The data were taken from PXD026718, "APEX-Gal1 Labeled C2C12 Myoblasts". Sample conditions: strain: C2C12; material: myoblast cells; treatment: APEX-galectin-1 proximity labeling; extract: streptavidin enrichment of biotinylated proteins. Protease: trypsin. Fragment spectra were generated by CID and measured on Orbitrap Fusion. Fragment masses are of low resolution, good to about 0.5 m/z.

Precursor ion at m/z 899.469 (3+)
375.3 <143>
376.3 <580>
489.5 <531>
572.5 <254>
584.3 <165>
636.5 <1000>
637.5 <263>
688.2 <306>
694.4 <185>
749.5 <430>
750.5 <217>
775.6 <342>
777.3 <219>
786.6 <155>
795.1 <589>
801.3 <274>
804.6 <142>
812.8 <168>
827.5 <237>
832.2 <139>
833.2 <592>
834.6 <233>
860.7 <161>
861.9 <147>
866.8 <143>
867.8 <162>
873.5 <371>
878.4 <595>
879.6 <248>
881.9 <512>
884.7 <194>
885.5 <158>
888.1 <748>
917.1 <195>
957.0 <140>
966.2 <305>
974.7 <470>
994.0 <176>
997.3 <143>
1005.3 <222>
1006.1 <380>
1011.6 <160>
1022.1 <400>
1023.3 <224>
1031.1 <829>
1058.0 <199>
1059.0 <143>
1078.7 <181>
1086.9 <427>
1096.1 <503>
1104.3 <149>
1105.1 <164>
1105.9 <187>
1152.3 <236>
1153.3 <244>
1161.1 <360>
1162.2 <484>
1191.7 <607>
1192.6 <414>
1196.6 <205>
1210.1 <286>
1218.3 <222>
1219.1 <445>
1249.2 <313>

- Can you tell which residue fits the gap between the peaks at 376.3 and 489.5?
  The observed gap, 113.2, agrees with the residue mass of leucine or isoleucine (L/I), 113.1.

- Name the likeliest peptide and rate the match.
  SINPLGGFVHYGEVTNDFIM(+15.99)LK(+229.16)
Posterior probability: 99%
Could also be: nothing close

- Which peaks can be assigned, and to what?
  y4²⁺ 375.3 | y1 376.3 | y2 489.5 | y3 636.5 | y3 M+1 637.5 | y4 749.5 | y4 M+1 750.5 | b15²⁺ or b8 786.6 | y19³⁺ 795.1 | y20³⁺ 833.2 | b16-H2O²⁺ 834.6 | b18²⁺ 974.7 | y6 1011.6 | b19²⁺ 1031.1 | y16²⁺ 1058.0 | y17²⁺ 1086.9 | b21-H2O²⁺ 1152.3 | b21²⁺ 1161.1 | y19²⁺ 1191.7

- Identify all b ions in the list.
  b18, b19 and b21.

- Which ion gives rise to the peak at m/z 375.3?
  m/z: 375.3 | Ion: y4²⁺ | Description: the last 4 residues (IMLK), charge 2+